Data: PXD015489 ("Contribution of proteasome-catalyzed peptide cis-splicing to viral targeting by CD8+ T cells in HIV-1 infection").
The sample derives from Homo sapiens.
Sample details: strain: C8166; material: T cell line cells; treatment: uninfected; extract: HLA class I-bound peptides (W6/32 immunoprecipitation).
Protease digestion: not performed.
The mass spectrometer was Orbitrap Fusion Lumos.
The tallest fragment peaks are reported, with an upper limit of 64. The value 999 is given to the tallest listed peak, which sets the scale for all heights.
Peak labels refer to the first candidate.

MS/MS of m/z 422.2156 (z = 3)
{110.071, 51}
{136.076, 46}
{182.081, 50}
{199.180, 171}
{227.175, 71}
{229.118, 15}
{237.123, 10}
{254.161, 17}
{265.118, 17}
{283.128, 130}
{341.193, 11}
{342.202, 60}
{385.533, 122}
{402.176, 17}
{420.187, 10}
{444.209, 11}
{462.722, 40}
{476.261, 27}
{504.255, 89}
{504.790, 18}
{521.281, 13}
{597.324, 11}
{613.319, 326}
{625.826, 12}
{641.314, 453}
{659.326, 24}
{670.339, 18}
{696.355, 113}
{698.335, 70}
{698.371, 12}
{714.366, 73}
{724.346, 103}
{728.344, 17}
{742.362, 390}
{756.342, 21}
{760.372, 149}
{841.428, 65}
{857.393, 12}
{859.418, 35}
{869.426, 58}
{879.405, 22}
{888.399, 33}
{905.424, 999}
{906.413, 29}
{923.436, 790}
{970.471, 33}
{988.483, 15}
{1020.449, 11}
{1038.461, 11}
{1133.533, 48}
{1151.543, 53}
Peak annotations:
110.071 → imm(H)
136.076 → imm(Y)
182.081 → y1
199.180 → a2
227.175 → b2
229.118 → int LD
254.161 → int PR
265.118 → y2-H2O
283.128 → y2
341.193 → int PRS
342.202 → b3
402.176 → y3-H2O
420.187 → y3
504.255 → int PRSY
641.314 → int PRSYH
742.362 → int PRSYHT
905.424 → y7-H2O
906.413 → y7-NH3
923.436 → y7
1020.449 → y8-H2O
1038.461 → y8
1133.533 → y9-H2O
1151.543 → y9
Interpretation: LLDPRSYHTY [0.99]
PTMs: none
Precursor mass error: +0.1 ppm
Bond coverage: 6 of 9
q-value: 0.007
Protein: Dedicator of cytokinesis protein 8 (DOCK8, Q8NF50)
Location: 874-883
Organism: Homo sapiens
Measured neutral mass: 1263.625 Da
Residues whose order the peaks leave open: P4-Y7